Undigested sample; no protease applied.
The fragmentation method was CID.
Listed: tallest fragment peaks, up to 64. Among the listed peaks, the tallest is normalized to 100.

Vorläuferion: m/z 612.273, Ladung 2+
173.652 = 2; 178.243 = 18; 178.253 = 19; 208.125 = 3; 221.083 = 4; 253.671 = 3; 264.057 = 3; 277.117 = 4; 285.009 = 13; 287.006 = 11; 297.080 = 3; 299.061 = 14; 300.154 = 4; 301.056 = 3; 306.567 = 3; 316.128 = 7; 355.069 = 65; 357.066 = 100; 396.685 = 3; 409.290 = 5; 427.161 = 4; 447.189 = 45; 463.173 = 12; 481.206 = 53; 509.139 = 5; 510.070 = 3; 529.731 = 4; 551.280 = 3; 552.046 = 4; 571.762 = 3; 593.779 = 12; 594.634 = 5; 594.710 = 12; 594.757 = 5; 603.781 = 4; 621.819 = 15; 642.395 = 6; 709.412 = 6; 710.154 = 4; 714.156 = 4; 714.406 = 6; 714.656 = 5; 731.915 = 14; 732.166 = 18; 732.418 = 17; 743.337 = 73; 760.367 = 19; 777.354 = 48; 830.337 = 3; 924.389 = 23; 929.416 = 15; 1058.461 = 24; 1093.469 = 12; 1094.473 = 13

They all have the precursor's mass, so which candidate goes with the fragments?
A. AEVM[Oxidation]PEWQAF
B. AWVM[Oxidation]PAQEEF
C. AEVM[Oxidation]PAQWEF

Candidate C: AEVM[Oxidation]PAQWEF. The number of matched b and y ions is 5 for A, 2 for B and 8 for C.

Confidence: almost certain
Assigned peaks:
743.337 → b7
481.206 → y3
777.354 → y6
447.189 → b4
1058.461 → b9
924.389 → y7
929.416 → b8
277.117 → y2-H2O
300.154 → b3
551.280 → b6-CH4SO